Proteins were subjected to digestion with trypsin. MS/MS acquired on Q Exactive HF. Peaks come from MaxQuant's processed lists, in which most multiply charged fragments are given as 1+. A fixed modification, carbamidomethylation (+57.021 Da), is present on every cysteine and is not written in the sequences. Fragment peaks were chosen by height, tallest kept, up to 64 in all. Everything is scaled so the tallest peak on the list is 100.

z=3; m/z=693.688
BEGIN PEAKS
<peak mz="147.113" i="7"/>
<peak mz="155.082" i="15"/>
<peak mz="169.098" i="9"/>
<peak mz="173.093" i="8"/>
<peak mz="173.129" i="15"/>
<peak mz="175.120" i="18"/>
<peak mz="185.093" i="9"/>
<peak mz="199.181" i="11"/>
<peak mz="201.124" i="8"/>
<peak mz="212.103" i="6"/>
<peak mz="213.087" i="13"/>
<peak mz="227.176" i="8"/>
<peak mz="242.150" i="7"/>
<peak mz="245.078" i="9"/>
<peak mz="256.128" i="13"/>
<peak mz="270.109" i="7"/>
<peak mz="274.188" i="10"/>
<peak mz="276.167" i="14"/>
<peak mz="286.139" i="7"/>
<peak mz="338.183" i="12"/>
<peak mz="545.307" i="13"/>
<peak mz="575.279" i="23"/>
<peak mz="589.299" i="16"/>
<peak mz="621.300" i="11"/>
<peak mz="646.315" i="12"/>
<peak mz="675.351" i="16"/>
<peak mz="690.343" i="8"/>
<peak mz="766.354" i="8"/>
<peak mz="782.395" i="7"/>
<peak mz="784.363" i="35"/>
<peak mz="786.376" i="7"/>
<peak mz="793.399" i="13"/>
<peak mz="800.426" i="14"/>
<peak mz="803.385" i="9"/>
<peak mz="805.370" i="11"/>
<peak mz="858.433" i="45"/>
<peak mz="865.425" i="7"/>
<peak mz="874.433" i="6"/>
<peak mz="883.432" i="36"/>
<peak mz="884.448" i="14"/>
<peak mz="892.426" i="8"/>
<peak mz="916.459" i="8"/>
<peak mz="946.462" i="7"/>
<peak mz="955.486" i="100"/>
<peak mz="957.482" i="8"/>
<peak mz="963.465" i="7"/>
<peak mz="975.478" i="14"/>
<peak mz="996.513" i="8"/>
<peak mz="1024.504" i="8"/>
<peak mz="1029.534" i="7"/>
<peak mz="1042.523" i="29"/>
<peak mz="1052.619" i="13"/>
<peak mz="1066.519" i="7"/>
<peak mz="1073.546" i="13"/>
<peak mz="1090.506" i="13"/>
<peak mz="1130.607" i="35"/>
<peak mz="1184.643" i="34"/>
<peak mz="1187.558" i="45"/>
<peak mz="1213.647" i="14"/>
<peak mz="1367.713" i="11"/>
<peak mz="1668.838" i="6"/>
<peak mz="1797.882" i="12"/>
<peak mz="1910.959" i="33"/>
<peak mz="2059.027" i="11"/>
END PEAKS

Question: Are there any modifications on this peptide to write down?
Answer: Nope.

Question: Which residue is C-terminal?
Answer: That is arginine (R).

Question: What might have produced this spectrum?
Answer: PVHTADYVIQPPTDAAEVR [99%]

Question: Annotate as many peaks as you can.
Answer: 175.120 -> y1 | 274.188 -> y2 | 338.183 -> internal VHT | 545.307 -> y5 | 621.300 -> b6 | 766.354 -> b7-H2O | 784.363 -> b7 | 858.433 -> y8 | 865.425 -> b8-H2O | 883.432 -> b8 | 955.486 -> y9 | 996.513 -> b9 | 1066.519 -> y10-NH3